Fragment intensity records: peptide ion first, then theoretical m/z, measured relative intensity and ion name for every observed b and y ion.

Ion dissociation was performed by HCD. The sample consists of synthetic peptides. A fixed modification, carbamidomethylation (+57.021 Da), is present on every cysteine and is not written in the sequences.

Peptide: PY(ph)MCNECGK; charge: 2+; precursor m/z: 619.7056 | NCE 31
147.113 30 y1
204.134 53 y2
341.090 100 b2
364.165 61 y3
472.130 30 b3
493.208 15 y4
607.250 23 y5
632.161 31 b4
746.204 27 b5
767.281 36 y6
875.246 34 b6
898.322 83 y7
1035.277 7 b7
1092.298 3 b8
1141.351 62 y8

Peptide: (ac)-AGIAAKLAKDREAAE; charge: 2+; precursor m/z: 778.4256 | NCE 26
148.060 6 y1
284.160 61 b3
355.198 100 b4
426.235 37 b5
565.812 26 y10^2+
575.278 43 y5
601.330 27 y11^2+
633.862 7 b12^2+
636.849 27 y12^2+
667.414 36 b7
669.380 65 b13^2+
690.305 28 y6
693.391 8 y13^2+
704.899 90 b14^2+
721.902 24 y14^2+
738.451 18 b8
818.400 38 y7
866.546 9 b9
889.437 61 y8
981.573 18 b10
1002.521 82 y9
1130.616 38 y10
1201.654 26 y11
1272.691 31 y12

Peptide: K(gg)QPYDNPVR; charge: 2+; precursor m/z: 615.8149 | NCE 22
175.119 2 y1
371.204 47 b2
485.283 9 y4
600.310 2 y5
631.320 2 b4
746.347 6 b5
763.373 1 y6
860.426 100 y7
988.485 2 y8
1056.511 2 b8

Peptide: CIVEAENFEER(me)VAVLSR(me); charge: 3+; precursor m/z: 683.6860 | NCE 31
189.135 3 y1
274.122 21 b2
373.190 5 b3
414.774 2 y7^2+
479.296 3 y8^2+
502.233 2 b4
617.351 2 y10^2+
674.373 8 y11^2+
738.894 11 y12^2+
774.412 29 y13^2+
838.934 48 y14^2+
888.468 100 y15^2+
945.010 4 y16^2+

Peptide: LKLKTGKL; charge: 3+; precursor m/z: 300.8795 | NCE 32
132.102 39 y1
209.637 2 y4^2+
242.186 76 b2
260.197 52 y2
273.684 6 y5^2+
317.218 57 y3
321.221 4 b6^2+
330.226 4 y6^2+
355.270 8 b3
385.268 3 b7^2+
394.274 12 y7^2+
418.266 80 y4
546.361 100 y5
641.434 8 b6
659.445 32 y6

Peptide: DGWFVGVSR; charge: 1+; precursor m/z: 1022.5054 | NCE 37
175.119 37 y1
262.151 11 y2
359.135 100 b3
418.241 11 y4
506.203 19 b4
517.309 6 y5
662.293 10 b6
664.378 4 y6
907.478 84 y8

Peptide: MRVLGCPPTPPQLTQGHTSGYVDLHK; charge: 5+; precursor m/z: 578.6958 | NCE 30
147.113 9 y1
256.645 1 y4^2+
284.172 12 y2
288.149 5 b2
359.180 10 b6^2+
387.217 4 b3
397.256 18 y3
407.707 8 b7^2+
416.222 8 y7^2+
456.233 4 b8^2+
500.301 12 b4
506.757 11 b9^2+
510.261 1 y9^2+
512.283 18 y4
557.323 31 b5
578.791 41 y10^2+
594.304 16 y16^3+
603.810 2 b11^2+
607.302 8 y11^2+
611.351 10 y5
626.655 68 y17^3+
660.338 6 y18^3+
671.331 10 y12^2+
687.012 2 b19^3+
692.688 2 y19^3+
717.353 100 b6
721.855 23 y13^2+
725.039 16 y20^3+
760.374 2 b21^3+
778.397 22 y14^2+
814.406 5 b7
831.436 11 y7
890.952 20 y16^2+
918.468 13 y8
939.479 18 y17^2+
1012.507 9 b9
1019.516 13 y9
1213.596 4 y11

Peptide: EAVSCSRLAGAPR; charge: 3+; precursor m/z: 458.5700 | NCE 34
175.119 57 y1
201.087 6 b2
272.172 15 y2
343.209 3 y3
370.730 3 y7^2+
400.230 16 y4
414.246 19 y8^2+
471.267 13 y5
494.261 24 y9^2+
537.777 100 y10^2+
584.352 14 y6
587.311 22 y11^2+
622.830 6 y12^2+

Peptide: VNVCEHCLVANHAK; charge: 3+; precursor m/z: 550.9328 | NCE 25
147.113 3 y1
214.119 32 b2
218.150 3 y2
270.648 1 y5^2+
313.187 5 b3
456.740 2 y8^2+
469.252 2 y4
506.721 2 b8^2+
525.269 4 y9^2+
540.289 12 y5
589.790 9 y10^2+
639.357 8 y6
669.806 42 y11^2+
719.340 100 y12^2+
752.441 2 y7
752.843 2 b13^2+
776.361 69 y13^2+
912.472 2 y8
1049.531 2 y9